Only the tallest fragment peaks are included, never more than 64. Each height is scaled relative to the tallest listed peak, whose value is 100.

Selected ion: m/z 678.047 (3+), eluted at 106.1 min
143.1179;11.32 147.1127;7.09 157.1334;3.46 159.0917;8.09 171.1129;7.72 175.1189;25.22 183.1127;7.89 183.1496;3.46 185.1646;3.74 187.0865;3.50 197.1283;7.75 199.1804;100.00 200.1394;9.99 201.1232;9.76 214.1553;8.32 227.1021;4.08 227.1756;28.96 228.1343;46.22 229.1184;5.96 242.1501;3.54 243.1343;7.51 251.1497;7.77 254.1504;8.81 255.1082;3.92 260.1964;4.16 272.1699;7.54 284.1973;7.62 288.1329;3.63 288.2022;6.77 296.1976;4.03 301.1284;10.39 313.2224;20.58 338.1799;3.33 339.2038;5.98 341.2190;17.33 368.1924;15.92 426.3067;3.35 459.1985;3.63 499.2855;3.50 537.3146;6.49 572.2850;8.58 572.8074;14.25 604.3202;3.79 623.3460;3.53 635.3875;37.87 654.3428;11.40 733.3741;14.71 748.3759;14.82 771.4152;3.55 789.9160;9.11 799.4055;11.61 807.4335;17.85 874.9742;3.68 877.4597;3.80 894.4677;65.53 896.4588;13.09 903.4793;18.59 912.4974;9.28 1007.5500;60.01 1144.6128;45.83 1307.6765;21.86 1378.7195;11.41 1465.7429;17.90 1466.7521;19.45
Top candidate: ILGGLLSAYHLSGDSLFLR
Estimated confidence: high
Alternatives: none
Mods: none
Bond coverage: 14 of 18
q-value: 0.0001
Taxon: Homo sapiens
Stretches of unproven order: G13-D14, S15-F17
Labelled peaks:
143.1179  int LG-CO
171.1129  int LG
175.1189  y1
183.1127  int LS-H2O
199.1804  a2
201.1232  int LS
227.1756  b2
228.1343  int LGG
251.1497  int HL
284.1973  b3
288.2022  y2
301.1284  int YH
313.2224  a4
338.1799  int HLS
341.2190  b4
459.1985  int SAYH
572.8074  y10^2
635.3875  y5
654.3428  y11^2
733.3741  y13^2
789.9160  y14^2
807.4335  y7
874.9742  y16^2
894.4677  y8
903.4793  y17^2
1007.5500  y9
1144.6128  y10
1307.6765  y11
1378.7195  y12
1465.7429  y13
1466.7521  b15-H2O

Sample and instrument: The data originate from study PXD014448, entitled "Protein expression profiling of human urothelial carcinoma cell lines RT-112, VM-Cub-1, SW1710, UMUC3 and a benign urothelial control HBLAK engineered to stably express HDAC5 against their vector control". Source organism: Homo sapiens. The study examines how stable lentiviral overexpression of HDAC5 changes the proteome of four urothelial carcinoma cell lines (RT112, VM-Cub-1, SW1710, UM-UC-3), each compared with its vector-only control. A benign immortalized urothelial cell line (HBLAK) with vector only was included as a non-cancerous reference. Sample details: strain: HBLAK; material: cultured cells; genotype: empty vector control; health: benign urothelial; medium: CnT-Prime epithelial culture medium. Proteolysis: trypsin. MS instrument: Q Exactive | fragmentation: HCD.